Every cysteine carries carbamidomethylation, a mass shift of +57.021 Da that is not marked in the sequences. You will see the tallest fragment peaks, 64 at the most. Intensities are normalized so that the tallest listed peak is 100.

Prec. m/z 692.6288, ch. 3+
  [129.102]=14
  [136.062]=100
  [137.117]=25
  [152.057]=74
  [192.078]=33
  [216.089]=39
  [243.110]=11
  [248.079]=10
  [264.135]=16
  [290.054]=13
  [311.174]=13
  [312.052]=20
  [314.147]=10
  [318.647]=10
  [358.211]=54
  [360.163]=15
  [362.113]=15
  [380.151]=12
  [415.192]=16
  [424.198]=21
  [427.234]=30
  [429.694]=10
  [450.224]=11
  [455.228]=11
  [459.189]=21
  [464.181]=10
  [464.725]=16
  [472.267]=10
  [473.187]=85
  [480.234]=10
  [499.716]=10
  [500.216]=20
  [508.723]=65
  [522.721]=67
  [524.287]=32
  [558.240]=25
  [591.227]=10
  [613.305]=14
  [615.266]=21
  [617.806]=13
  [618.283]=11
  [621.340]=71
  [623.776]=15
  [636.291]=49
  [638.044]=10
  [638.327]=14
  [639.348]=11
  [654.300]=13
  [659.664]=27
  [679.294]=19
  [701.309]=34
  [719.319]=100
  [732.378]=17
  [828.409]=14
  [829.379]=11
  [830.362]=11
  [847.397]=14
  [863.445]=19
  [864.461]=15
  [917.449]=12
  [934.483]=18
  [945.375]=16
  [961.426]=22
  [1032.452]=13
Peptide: ADHRSS(+79.97)PNVANQPPS(+79.97)PGGK
Chance of being right: 0.75
Runners-up: ADHRS(+79.97)SPNVANQPPS(+79.97)PGGK 0.20
The fragments leave the site open.
Interpreted peaks for the leading candidate: 129.102 y1-H2O | 243.110 internal NQ | 311.174 y7-H3PO4++ | 314.147 internal ANQ | 318.647 b6-H3PO4++ | 358.211 y4 | 360.163 y7++ | 362.113 internal PPS(+79.97) | 415.192 y8-H2O++ | 424.198 y8++ | 427.234 y5-H3PO4 | 464.181 b8-H2O++ | 473.187 b8++ | 480.234 b4 | 522.721 b9++ | 524.287 y6-H3PO4 | 558.240 b10++ | 615.266 b11++ | 621.340 y7-H3PO4 | 636.291 b6-H3PO4 | 679.294 b12++ | 701.309 y7-H2O | 719.319 y7 | 829.379 y8-H2O | 830.362 y8-NH3 | 863.445 y9-H3PO4 | 864.461 y9-H3PO4 iso1 | 934.483 y10-H3PO4 | 945.375 b8 | 961.426 y9 | 1032.452 y10

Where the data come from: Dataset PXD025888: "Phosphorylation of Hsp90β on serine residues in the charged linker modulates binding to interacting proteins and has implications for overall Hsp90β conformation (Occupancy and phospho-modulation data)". organism=Homo sapiens. Analysis was carried out on Orbitrap Fusion.